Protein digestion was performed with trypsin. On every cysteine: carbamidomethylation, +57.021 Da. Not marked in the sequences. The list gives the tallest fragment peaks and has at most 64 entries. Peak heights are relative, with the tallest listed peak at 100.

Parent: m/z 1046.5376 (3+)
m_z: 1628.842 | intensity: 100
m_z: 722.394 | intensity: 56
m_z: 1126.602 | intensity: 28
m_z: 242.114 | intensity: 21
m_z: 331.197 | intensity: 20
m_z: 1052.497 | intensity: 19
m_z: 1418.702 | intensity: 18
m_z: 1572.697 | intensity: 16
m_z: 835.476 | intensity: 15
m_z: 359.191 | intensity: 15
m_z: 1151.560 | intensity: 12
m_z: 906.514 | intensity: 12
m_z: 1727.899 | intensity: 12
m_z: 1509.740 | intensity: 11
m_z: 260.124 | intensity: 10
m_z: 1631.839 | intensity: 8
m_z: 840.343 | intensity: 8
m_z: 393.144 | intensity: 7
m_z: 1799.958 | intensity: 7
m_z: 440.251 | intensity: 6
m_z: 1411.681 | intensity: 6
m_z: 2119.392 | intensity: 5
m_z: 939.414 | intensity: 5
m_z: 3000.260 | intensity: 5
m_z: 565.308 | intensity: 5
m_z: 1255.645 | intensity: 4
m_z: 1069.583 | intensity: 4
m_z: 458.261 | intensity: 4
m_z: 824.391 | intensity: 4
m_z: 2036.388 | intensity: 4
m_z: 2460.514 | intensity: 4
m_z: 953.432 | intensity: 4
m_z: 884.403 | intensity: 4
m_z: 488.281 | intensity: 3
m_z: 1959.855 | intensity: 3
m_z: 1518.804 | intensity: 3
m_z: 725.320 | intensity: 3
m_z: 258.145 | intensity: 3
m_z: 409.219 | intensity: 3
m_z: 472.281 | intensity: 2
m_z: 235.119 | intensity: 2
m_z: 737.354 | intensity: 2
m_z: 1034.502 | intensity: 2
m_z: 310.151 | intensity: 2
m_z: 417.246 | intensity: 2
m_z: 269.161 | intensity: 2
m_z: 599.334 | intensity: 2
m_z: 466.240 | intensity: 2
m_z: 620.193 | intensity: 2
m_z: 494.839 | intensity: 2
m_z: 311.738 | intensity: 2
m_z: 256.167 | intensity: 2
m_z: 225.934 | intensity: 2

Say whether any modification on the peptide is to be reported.
Modifications to report: none.

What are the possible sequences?
TTGVVLDSGDGVTHAVPIYEGYALPHAIER
Reliability: high

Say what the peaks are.
- internal-PH, 235.119
- b3-18, 242.114
- internal-GVV, 256.167
- internal-TGV, 258.145
- b3, 260.124
- internal-THA, 310.151
- a4, 331.197
- b4, 359.191
- internal-VTHA, 409.219
- y3, 417.246
- b5-18, 440.251
- b5, 458.261
- y4, 488.281
- y6, 722.394
- y7, 835.476
- y8, 906.514
- y9, 1069.583
- y10, 1126.602
- y11, 1255.645
- y12, 1418.702
- b16, 1509.740
- y14, 1628.842
- y15, 1727.899

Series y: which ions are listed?
y3, y4, y6, y7, y8, y9, y10, y11, y12, y14 and y15.

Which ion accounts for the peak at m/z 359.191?
The annotation at m/z 359.191 is b4, which stands for the first 4 residues (TTGV), charge 1+.

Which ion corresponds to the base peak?
m/z 1628.842 = y14; the last 14 residues (PIYEGYALPHAIER), charge 1+.

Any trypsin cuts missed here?
No.